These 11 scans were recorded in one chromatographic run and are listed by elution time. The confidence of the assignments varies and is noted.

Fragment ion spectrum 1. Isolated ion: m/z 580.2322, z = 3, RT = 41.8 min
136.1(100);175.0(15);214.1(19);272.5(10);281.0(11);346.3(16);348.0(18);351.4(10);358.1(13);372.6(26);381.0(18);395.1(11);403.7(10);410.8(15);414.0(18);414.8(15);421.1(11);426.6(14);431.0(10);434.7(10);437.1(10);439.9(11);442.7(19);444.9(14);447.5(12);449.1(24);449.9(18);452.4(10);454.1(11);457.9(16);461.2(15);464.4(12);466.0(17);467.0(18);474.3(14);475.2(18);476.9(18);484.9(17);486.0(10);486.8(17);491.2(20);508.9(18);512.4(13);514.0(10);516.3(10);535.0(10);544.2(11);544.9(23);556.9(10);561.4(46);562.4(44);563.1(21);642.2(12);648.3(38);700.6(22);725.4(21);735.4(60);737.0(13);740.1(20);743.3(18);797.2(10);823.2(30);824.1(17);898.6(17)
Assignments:
175.0,y1
346.3,y3
474.3,y4
561.4,y5
648.3,y6
735.4,y7
214.1,b2
381.0,b3
740.1,b6
421.1,b7²⁺
642.2,b6-H3PO4
823.2,b7-H2O
743.3,b7-H3PO4 or y14-H3PO4²⁺
136.1,imm. Y
824.1,b7-H2O iso1
Candidate: RGS[Phospho]EDDTYSSSQGNR
Reliability: 95%
Protein: Cytosolic neutral trehalase (NTH1, P32356)
Species: Saccharomyces cerevisiae
Measured neutral mass: 1737.675 Da

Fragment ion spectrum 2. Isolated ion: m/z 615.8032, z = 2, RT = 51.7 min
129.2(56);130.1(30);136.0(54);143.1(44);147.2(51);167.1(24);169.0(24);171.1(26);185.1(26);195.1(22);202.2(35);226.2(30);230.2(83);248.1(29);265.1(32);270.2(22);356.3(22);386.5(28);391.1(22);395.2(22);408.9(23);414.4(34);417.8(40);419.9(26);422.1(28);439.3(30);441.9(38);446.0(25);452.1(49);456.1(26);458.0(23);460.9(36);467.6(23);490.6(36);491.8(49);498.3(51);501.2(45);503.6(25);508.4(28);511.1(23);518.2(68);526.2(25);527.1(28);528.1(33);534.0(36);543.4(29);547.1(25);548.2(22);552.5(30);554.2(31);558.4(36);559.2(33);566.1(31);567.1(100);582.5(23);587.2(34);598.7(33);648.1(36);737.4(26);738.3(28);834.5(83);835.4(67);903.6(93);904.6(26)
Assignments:
147.2,y1
248.1,y2
498.3,y4
737.4,y7
501.2,y9²⁺
230.2,b2
129.2,y1-H2O
903.6,y9-H3PO4
202.2,a2
567.1,precursor-H3PO4²⁺
Candidate: TQPS[Phospho]PAAHITK
Reliability: 98%
Protein: Oligo(A)/oligo(T)-binding protein (DAT1, P13483)
Species: Saccharomyces cerevisiae
Measured neutral mass: 1229.592 Da

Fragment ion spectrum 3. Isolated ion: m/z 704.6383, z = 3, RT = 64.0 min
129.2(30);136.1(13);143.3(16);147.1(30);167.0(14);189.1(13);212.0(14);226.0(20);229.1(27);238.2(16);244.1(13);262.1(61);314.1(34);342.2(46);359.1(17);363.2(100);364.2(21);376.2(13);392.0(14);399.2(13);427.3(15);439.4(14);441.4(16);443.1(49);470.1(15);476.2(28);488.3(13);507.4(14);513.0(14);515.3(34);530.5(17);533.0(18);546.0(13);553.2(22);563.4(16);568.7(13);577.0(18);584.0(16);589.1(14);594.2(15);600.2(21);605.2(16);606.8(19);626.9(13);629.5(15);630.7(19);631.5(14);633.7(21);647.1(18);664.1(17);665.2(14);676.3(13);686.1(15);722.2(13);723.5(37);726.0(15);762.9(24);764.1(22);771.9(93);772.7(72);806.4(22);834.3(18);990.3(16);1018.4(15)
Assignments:
262.1,y2
399.2,y3
427.3,y6²⁺
990.3,y7
723.5,y11²⁺
771.9,y12²⁺
515.3,y12³⁺
189.1,b2
630.7,b11²⁺
244.1,y2-H2O
359.1,b4-H3PO4
513.0,b10-H3PO4²⁺
136.1,imm. Y
Candidate: STTS[Phospho]LPPENDHYYQHSR
Reliability: 45%
Other candidates: STT[Phospho]SLPPENDHYYQHSR, 35%; S[Phospho]TTSLPPENDHYYQHSR, 10%
Protein: Phosphatidylinositol 4-phosphate 5-kinase MSS4 (MSS4, P38994)
Species: Saccharomyces cerevisiae
Measured neutral mass: 2110.893 Da

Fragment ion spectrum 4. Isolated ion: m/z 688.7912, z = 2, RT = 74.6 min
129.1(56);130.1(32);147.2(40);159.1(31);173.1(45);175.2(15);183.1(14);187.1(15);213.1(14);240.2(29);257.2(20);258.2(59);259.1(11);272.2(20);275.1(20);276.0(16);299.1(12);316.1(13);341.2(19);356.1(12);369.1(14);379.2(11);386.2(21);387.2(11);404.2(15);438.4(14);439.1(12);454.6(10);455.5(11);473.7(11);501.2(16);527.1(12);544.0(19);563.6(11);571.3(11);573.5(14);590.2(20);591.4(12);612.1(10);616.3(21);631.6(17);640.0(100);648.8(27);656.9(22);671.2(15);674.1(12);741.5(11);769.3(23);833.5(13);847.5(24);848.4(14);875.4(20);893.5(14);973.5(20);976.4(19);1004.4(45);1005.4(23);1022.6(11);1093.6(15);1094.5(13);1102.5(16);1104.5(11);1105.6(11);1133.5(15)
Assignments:
147.2,y1
275.1,y2
404.2,y3
590.2,y4
272.2,b2
439.1,b3
973.5,b7
1102.5,b8
257.2,y2-H2O
258.2,y2-NH3
386.2,y3-H2O
341.2,b3-H3PO4
769.3,b6-H2O
875.4,b7-H3PO4
438.4,b7-H3PO4²⁺
1004.4,b8-H3PO4
129.1,a1
640.0,precursor-H3PO4²⁺
159.1,imm. W
1005.4,b8-H3PO4 iso1
Candidate: RDS[Phospho]NSFWEQK
Reliability: 90%
Other candidates: RDSNS[Phospho]FWEQK, 5%
Protein: Repressor of RNA polymerase III transcription MAF1 (MAF1, P41910)
Species: Saccharomyces cerevisiae
Measured neutral mass: 1375.568 Da

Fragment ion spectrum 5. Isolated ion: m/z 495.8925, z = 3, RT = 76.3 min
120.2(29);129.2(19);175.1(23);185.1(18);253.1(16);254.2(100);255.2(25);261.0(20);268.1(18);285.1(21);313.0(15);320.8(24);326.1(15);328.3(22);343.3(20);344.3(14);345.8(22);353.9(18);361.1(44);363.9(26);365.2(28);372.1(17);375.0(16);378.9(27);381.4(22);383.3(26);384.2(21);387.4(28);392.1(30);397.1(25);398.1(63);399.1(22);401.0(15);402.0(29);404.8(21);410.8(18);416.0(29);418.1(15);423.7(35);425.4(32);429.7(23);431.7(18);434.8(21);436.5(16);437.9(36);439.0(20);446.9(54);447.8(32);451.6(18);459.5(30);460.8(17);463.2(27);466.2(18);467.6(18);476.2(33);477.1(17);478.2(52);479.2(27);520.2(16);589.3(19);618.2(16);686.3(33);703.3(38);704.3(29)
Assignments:
175.1,y1
361.1,y3
476.2,y4
589.3,y5
703.3,y6
254.2,b2
268.1,b4²⁺
392.1,b6²⁺
618.2,b5-H2O
129.2,a1
120.2,imm. F
Candidate: RPS[Phospho]NTFNLDADR
Reliability: 75%
Other candidates: RPSNT[Phospho]FNLDADR, 20%
Protein: Low-affinity phosphate transporter PHO91 (PHO91, P27514)
Species: Saccharomyces cerevisiae
Measured neutral mass: 1484.656 Da

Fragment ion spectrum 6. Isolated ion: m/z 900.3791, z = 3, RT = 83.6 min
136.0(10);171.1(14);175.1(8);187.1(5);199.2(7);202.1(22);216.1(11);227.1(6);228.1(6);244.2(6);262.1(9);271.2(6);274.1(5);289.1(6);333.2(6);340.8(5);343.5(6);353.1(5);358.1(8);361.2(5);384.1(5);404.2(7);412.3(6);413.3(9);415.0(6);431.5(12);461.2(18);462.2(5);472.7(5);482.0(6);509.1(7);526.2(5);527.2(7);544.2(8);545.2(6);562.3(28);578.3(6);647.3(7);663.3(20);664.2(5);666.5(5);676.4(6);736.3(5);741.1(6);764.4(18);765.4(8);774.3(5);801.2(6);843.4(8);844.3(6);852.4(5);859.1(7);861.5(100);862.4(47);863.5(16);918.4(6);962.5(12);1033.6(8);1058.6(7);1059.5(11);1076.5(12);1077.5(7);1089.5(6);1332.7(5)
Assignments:
175.1,y1
262.1,y2
333.2,y3
404.2,y4
461.2,y5
562.3,y6
663.3,y7
764.4,y8
861.5,y9
431.5,y9²⁺
962.5,y10
1076.5,y11
202.1,b2
289.1,b3
527.2,b5
244.2,y2-H2O
843.4,y9-H2O
1058.6,y11-H2O
1059.5,y11-NH3
358.1,b4-H3PO4
509.1,b5-H2O
544.2,b6-H3PO4
1089.5,b11-H3PO4
136.0,imm. Y
462.2,y5 iso1
664.2,y7 iso1
765.4,y8 iso1
862.4,y9 iso1
1077.5,y11 iso1
Candidate: SNSS[Phospho]ADISDTEYSGENTPTTTGAASR
Reliability: 50%
Other candidates: SNS[Phospho]SADISDTEYSGENTPTTTGAASR, 35%; SNSSADIS[Phospho]DTEYSGENTPTTTGAASR, 5%
Protein: Repression factor of MSEs protein 1 (RFM1, Q12192)
Species: Saccharomyces cerevisiae
Measured neutral mass: 2698.115 Da

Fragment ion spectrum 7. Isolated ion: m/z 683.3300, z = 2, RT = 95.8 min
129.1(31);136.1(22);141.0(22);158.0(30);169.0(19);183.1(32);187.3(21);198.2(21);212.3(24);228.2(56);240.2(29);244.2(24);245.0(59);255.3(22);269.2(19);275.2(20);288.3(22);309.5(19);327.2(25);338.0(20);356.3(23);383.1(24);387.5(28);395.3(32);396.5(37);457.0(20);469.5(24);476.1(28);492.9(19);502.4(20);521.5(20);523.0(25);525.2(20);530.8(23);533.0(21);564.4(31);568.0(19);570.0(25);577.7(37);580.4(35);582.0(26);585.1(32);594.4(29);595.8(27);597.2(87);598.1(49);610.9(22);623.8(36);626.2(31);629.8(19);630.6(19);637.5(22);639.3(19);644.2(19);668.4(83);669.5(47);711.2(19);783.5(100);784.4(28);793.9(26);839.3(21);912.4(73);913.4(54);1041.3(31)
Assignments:
288.3,y2
597.2,y5
668.4,y6
783.5,y7
912.4,y8
457.0,y8²⁺
158.0,y1-NH3
228.2,b3-H3PO4
669.5,y6 iso1
784.4,y7 iso1
913.4,y8 iso1
Candidate: SS[Phospho]AQEDAPIVIR
Reliability: 70%
Other candidates: S[Phospho]SAQEDAPIVIR, 30%
Protein: Bromodomain-containing factor 1 (BDF1, P35817)
Species: Saccharomyces cerevisiae
Measured neutral mass: 1364.645 Da

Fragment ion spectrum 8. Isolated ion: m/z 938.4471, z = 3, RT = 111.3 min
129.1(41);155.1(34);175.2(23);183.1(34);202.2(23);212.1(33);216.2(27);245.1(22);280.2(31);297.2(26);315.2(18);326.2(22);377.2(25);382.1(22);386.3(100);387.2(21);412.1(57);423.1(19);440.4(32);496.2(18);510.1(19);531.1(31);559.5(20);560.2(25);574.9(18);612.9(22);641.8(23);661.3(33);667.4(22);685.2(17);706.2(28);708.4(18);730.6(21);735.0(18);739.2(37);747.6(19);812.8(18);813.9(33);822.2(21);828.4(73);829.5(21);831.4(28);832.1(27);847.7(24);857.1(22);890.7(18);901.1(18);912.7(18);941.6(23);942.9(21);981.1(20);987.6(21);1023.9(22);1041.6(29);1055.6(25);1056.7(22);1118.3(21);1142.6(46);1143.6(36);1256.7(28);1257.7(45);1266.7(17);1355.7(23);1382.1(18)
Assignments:
175.2,y1
386.3,y3
828.4,y7
941.6,y8
1055.6,y9
1142.6,y10
1256.7,y11
1355.7,y12
641.8,y17³⁺
183.1,b2-H3PO4
297.2,b3-H3PO4
377.2,b3-H2O
730.6,b13-H3PO4²⁺
1041.6,b18-H2O²⁺
387.2,y3 iso1
829.5,y7 iso1
1143.6,y10 iso1
Candidate: S[Phospho]INDFFSKPNNNVNSNINNTLPNR
Reliability: 75%
Other candidates: SINDFFS[Phospho]KPNNNVNSNINNTLPNR, 20%
Protein: Assembly-complementing factor 4 (ACF4, P47129)
Species: Saccharomyces cerevisiae
Measured neutral mass: 2812.319 Da

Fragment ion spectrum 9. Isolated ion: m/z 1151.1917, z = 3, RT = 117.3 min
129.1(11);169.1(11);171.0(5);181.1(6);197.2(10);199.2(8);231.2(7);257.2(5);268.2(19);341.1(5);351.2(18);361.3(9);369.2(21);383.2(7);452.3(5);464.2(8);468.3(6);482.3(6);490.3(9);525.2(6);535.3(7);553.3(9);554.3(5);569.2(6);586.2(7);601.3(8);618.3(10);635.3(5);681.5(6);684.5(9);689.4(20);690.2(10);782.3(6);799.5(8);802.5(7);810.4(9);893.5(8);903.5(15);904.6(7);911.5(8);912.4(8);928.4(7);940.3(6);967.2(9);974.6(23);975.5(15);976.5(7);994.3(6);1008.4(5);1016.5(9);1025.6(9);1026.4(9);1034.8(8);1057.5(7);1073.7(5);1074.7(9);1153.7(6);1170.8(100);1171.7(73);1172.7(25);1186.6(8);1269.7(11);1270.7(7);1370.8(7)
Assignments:
361.3,y3
181.1,y3²⁺
490.3,y4
618.3,y5
689.4,y6
802.5,y7
903.5,y8
452.3,y8²⁺
974.6,y9
1073.7,y10
1170.8,y11
1269.7,y12
635.3,y12²⁺
1370.8,y13
257.2,b2
782.3,b7
601.3,y5-NH3
1153.7,y11-NH3
383.2,b4-H3PO4
464.2,b4-NH3
928.4,b9-H3PO4
1008.4,b9-H2O
1057.5,b10-H3PO4
1186.6,b11-H3PO4
129.1,y1-H2O or b2²⁺
799.5,b14-H2O²⁺ or b8-H3PO4
690.2,y6 iso1
904.6,y8 iso1
975.5,y9 iso1
1171.7,y11 iso1
1270.7,y12 iso1
Candidate: KKGS[Phospho]GEDDEEETETT[Phospho]PTSTVPVATIAQETLK
Reliability: 50%
Other candidates: KKGS[Phospho]GEDDEEETET[Phospho]TPTSTVPVATIAQETLK, 10%; KKGS[Phospho]GEDDEEETETTPTS[Phospho]TVPVATIAQETLK, 10%; KKGS[Phospho]GEDDEEETETTPT[Phospho]STVPVATIAQETLK, 10%
Measured neutral mass: 3450.553 Da

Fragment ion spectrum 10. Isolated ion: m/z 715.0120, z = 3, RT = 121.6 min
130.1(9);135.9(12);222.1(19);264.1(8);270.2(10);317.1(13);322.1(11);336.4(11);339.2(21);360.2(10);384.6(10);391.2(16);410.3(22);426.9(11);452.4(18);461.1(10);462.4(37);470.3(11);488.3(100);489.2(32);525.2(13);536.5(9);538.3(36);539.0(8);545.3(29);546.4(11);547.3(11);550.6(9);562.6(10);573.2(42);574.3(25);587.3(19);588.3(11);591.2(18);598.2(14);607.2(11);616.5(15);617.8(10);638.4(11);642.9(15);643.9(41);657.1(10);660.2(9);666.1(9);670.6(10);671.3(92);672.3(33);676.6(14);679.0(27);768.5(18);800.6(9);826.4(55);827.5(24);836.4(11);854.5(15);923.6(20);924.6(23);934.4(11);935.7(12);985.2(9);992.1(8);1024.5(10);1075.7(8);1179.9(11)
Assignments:
391.2,y3
488.3,y4
826.4,y7
923.6,y8
462.4,y8²⁺
270.2,b2
671.3,b5
336.4,b5²⁺
470.3,y4-H2O
339.2,b3-H3PO4
410.3,b4-H3PO4
573.2,b5-H3PO4
934.4,b8-H2O
489.2,y4 iso1
672.3,b5 iso1
827.5,y7 iso1
Candidate: RLS[Phospho]AYPPSTS[Phospho]PPLQPPFK
Reliability: 80%
Other candidates: RLS[Phospho]AYPPST[Phospho]SPPLQPPFK, 10%
Protein: Dual specificity protein kinase YAK1 (YAK1, P14680)
Species: Saccharomyces cerevisiae
Measured neutral mass: 2142.014 Da

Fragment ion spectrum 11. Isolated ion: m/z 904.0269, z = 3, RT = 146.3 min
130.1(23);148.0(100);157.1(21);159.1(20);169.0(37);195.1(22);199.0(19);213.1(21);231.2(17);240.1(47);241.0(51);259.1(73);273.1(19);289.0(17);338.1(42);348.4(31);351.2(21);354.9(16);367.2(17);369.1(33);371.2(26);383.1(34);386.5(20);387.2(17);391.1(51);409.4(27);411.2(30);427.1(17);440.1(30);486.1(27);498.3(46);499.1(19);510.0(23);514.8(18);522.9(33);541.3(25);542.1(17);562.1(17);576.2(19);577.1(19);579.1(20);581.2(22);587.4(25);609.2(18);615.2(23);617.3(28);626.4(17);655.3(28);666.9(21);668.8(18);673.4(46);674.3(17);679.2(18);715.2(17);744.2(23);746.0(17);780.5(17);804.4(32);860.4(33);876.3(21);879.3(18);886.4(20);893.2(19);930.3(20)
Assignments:
148.0,y1
259.1,b2
427.1,b4
498.3,b5
576.2,y5-H3PO4
893.2,y8-H3PO4
338.1,b3-H2O
231.2,a2
860.4,y7 or b17²⁺
499.1,b5 iso1
Candidate: EEPAAPTSTATNMFSALMGES[Phospho]DDEE
Reliability: 70%
Measured neutral mass: 2709.059 Da

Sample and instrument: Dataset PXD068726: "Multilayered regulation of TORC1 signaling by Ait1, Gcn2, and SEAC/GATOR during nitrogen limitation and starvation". The sample was obtained from Saccharomyces cerevisiae. The study examines how the TORC1 regulators Ait1, Gcn2 and SEAC/GATOR tune TORC1 signalling in budding yeast as cells shift from glutamine to proline medium and then to complete nitrogen starvation. Phosphoproteomics, with total protein measured from the enrichment flow-through, is compared across mutant strains and nitrogen conditions. Protease: trypsin. What were the spectra measured on? Orbitrap Fusion Lumos. Fragment tolerance: 0.5 m/z.